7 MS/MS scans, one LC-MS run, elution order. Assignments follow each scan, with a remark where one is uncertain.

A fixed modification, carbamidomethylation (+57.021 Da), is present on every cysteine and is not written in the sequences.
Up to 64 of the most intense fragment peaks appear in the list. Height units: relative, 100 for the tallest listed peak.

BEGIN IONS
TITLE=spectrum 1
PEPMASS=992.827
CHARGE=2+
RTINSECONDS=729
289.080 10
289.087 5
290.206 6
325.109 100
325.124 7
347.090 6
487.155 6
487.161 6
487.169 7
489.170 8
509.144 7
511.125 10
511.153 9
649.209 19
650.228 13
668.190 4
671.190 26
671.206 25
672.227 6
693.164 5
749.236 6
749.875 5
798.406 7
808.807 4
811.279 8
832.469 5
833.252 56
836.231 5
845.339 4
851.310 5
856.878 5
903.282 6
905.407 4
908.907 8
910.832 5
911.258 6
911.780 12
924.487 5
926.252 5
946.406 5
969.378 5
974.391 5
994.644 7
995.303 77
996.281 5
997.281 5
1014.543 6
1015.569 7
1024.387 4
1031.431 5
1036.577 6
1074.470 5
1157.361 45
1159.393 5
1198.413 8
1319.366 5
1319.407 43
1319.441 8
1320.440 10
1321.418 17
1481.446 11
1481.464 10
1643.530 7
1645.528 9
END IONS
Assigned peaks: no assignments
Candidate sequences: none found

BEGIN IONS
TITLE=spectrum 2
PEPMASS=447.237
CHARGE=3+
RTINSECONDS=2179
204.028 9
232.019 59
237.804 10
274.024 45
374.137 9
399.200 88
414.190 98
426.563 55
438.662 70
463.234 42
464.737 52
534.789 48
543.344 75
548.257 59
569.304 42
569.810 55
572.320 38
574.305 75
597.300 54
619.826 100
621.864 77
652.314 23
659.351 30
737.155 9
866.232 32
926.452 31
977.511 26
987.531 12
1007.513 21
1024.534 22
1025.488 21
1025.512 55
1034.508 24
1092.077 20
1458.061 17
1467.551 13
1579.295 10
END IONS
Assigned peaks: 399.200 y_3 +HDK, 659.351 y_5 +FI, 463.234 y_7²⁺ +EH, 1024.534 y_8 +V, 569.304 y_9²⁺ +L, 619.826 y_10²⁺ +T, 597.300 b_10²⁺, 1007.513 y_8-NH3, 569.810 y_9²⁺+i
Candidate sequences:
#1 TTLVEHFIHDK, strong, 95%

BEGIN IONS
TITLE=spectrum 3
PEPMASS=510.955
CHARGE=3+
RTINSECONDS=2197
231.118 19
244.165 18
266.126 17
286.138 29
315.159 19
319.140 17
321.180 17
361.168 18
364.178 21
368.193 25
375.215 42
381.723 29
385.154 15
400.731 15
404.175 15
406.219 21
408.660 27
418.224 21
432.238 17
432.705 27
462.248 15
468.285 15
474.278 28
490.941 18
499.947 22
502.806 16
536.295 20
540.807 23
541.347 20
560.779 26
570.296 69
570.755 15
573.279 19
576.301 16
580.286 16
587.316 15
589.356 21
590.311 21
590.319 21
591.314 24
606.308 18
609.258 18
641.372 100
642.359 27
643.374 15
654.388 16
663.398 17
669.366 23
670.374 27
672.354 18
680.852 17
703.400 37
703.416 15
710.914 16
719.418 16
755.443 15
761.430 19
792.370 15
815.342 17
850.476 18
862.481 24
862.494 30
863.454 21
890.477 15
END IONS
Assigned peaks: 589.356 y_5, 761.430 y_7 +TA, 862.494 y_8 +T, 570.296 b_6, 669.366 b_7 +V, 643.374 y_6-NH3, 641.372 a_7
Candidate sequences:
#1 GRLGEGVTTASILEK, weak, 55%

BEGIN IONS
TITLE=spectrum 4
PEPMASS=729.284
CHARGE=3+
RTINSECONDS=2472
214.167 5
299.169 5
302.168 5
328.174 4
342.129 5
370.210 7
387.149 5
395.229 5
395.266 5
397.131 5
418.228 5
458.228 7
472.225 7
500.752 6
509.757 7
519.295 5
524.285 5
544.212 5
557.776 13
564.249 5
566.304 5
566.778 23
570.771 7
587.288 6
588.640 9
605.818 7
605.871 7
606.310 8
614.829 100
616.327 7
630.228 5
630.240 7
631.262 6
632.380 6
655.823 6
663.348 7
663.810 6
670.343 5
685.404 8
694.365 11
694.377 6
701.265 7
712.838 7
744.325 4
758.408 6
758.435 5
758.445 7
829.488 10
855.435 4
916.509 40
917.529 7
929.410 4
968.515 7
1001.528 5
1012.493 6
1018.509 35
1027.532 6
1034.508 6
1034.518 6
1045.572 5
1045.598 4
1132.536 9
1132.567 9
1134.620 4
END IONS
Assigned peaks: no assignments
Candidate sequences: none found

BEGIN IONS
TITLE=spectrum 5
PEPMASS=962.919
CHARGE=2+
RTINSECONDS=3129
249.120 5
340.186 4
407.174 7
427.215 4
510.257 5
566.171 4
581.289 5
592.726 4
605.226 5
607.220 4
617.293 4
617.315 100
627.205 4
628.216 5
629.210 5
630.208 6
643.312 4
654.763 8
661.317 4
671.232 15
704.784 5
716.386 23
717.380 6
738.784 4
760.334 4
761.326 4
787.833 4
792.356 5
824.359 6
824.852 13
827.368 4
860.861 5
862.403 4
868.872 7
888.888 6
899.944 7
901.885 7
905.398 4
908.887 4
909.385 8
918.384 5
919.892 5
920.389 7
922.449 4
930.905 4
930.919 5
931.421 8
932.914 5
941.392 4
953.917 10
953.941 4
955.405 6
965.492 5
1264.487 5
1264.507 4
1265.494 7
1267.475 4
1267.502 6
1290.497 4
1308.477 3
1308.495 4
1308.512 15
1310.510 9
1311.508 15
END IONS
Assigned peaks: no assignments
Candidate sequences: no peptide assigned

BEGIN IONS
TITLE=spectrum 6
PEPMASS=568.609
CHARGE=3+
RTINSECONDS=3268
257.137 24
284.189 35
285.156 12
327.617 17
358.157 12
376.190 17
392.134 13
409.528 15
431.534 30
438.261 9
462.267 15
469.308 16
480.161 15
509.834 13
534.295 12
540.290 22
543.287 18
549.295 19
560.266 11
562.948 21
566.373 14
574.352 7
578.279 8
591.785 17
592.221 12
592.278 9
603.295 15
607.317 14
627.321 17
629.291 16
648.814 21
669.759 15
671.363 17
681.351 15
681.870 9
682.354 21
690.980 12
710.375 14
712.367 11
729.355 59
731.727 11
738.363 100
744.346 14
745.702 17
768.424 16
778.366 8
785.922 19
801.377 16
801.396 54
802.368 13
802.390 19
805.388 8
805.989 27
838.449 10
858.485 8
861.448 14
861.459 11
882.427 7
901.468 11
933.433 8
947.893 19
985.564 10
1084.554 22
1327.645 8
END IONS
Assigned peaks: 462.267 y_4, 801.377 y_7 +HSD, 1084.554 y_10 +ALV, 607.317 y_11²⁺ +E, 738.363 y_13²⁺ +DF, 560.266 y_5-NH3, 882.427 y_8-H2O, 729.355 y_13-H2O²⁺, 562.948 prec-NH3³⁺
Candidate sequences:
#1 DIDFEALVHSDLSSR, weak, 55%

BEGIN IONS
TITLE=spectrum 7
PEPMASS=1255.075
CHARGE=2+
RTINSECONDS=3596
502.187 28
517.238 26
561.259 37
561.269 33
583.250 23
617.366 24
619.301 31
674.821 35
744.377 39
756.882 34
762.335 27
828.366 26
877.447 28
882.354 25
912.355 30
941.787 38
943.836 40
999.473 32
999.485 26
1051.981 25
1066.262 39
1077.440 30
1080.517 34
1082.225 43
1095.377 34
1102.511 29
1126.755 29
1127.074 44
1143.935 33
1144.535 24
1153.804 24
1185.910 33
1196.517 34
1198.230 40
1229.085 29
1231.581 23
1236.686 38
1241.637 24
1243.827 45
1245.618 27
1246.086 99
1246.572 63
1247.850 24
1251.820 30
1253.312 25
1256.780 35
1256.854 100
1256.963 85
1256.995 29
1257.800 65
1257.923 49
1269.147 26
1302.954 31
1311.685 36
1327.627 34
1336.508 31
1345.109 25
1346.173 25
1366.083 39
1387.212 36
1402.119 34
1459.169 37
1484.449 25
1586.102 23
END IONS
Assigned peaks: no assignments
Candidate sequences: unidentified

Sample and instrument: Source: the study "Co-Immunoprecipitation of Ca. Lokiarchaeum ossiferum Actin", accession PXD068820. The specimen is from Candidatus Lokiarchaeum ossiferum. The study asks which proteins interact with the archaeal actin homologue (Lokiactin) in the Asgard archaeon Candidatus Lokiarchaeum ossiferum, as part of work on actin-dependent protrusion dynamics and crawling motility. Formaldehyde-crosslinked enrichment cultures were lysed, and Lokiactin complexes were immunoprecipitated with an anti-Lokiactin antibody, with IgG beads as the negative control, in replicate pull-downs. Recorded for this sample: material: formaldehyde-crosslinked cell lysate; treatment: anti-Lokiactin antibody pull-down; extract: immunoprecipitation, on-bead digest. The peptides come from proteins digested with trypsin. Source instrument: timsTOF HT.